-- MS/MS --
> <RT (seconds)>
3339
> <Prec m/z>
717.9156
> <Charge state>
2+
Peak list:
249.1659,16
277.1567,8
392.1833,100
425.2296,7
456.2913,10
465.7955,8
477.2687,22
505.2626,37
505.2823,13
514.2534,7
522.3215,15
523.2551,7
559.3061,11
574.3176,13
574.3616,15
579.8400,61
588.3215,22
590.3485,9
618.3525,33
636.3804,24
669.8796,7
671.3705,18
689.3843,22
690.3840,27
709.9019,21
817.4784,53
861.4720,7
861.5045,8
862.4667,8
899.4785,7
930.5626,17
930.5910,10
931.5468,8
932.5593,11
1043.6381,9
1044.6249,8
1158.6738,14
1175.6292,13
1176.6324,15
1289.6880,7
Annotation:
mz,ion
574.3616,y5
689.3843,y6
817.4784,y7
930.5626,y8
1043.6381,y9
522.3215,y9^2
1158.6738,y10
579.8400,y10^2
636.3804,y11^2
277.1567,b2
392.1833,b3
505.2626,b4
618.3525,b5
861.4720,b7
1175.6292,b10
588.3215,b10^2
671.3705,y6-H2O
523.2551,b9-NH3^2
477.2687,a4
1176.6324,b10+i
Best hit: YLDLLKDSNLIK (secure, 99%)
PTMs: none | Molecular formula: C66H111N15O20 | Calculated monoisotopic mass: 1433.8130 Da | Precursor mass error: +2.6 ppm | Matched intensity: 70% | Backbone bonds with an ion: 8 of 11 | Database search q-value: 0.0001 | Source protein: Glutamyl aminopeptidase (ENPEP, Q32LQ0) | Protein positions: 836-847 | Order not shown by the fragments: S8-L10, I11-K12

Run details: The sample is from Bos taurus. Sample conditions: material: feces; setting: rewilded free-ranging herd, forest and coastal foraging; extract: microbial cell protein, in-gel tryptic digest. The protein sample was treated with trypsin for digestion. Mass spectrometer used: timsTOF Pro.